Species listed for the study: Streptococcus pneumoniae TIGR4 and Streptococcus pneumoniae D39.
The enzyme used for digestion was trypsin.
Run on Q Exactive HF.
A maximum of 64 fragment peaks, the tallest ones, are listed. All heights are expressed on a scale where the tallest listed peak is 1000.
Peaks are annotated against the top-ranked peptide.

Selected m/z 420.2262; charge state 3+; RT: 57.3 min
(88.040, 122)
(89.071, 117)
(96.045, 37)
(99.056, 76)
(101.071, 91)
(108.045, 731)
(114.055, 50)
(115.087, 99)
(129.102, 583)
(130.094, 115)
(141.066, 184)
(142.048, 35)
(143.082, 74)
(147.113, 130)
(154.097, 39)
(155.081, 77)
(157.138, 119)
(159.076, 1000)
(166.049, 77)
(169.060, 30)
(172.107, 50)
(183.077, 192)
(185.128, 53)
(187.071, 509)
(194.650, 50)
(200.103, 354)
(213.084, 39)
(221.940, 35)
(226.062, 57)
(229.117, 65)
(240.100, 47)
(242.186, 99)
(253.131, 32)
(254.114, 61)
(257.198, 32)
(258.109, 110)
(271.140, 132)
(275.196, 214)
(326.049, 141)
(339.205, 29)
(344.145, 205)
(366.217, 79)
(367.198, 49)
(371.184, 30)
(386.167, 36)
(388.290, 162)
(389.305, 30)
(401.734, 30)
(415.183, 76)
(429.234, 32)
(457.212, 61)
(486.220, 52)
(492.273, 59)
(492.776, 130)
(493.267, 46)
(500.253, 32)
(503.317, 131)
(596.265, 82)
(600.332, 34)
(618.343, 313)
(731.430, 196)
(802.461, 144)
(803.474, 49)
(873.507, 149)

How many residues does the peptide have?
Peptide length = 12 residues.

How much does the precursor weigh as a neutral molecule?
It comes to 1257.657 Da, via (m/z − 1.00728) × 3.

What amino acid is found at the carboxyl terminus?
That is lysine (K).

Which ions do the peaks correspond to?
y1 (147.113) | y3 (388.290) | y3++ (194.650) | y4 (503.317) | y5 (618.343) | y6 (731.430) | y6++ (366.217) | y7 (802.461) | y7++ (401.734) | y8 (873.507) | b2 (187.071) | b3 (258.109) | b4 (386.167) | b5 (457.212) | y1-H2O (129.102) | y2-H2O (257.198) | y5-H2O (600.332) | y9-H2O++ (492.273) | y9-NH3++ (492.776) | b2-H2O (169.060) | b3-H2O (240.100) | a1 (88.040) | a2 (159.076) | AA-CO internal (115.087) | AA internal (143.082) | AQ-CO internal (172.107) | AL internal (185.128) | AQ internal (200.103) | LD internal (229.117) | LK internal (242.186) | AAQ internal (271.140) | LDD internal (344.145) | ALDD internal (415.183) | immonium Q (101.071)

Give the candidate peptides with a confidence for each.
DAAQAALDDLKK - near certain

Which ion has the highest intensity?
Ion: a2. m/z: 159.076. Corresponds to the first 2 residues (DA), charge 1+, minus CO.

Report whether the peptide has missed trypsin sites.
1, namely after K11.

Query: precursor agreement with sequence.
The expected m/z is 420.2261, making the error +0.2 ppm.

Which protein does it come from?
Chaperone protein DnaK (dnaK, Q04LY0, Streptococcus pneumoniae), residues 533 to 544.